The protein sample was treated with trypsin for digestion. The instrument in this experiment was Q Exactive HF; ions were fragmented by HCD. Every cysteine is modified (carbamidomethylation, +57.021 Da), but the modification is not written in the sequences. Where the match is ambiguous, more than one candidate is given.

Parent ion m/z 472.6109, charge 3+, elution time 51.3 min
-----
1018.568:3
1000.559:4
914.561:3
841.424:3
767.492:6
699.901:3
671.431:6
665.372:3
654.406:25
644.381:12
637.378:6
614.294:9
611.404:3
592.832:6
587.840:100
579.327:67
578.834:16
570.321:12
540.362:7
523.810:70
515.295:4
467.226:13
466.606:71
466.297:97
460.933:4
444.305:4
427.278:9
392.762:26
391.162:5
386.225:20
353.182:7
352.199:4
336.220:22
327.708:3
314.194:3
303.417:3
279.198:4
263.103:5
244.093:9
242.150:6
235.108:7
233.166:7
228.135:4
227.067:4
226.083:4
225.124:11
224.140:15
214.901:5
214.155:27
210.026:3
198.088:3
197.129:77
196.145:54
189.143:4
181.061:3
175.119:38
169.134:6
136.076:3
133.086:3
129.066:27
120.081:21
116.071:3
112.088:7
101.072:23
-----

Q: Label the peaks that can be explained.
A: 101.072 a1; 112.088 Imm-R-NH3; 120.081 Imm-F; 175.119 y1; 214.155 a2; 224.140 b2-H2O; 225.124 b2-NH3; 228.135 int IN; 235.108 int DF-CO; 242.150 b2; 244.093 int QD; 263.103 int DF; 279.198 y4++; 314.194 y2-NH3; 327.708 y5-NH3++; 336.220 y5++; 352.199 b3-H2O; 353.182 b3-NH3; 391.162 int QDF; 392.762 y6++; 427.278 y3-NH3; 444.305 y3; 466.297 y7++; 466.606 p-H2O+++; 467.226 b4-H2O; 515.295 y8-NH3++; 523.810 y8++; 540.362 y4-NH3; 578.834 y9-H2O++; 579.327 y9-NH3++; 587.840 y9++; 614.294 b5-H2O; 644.381 y10++; 654.406 y5-NH3; 671.431 y5; 767.492 y6-NH3; 841.424 b7-H2O; 914.561 y7-NH3

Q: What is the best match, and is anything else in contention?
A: QIQDFINLLRR
Match confidence: secure
Competing matches: -

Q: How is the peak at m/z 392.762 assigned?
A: The m/z 392.762 peak is y6++, meaning the last 6 residues (INLLRR), charge 2+.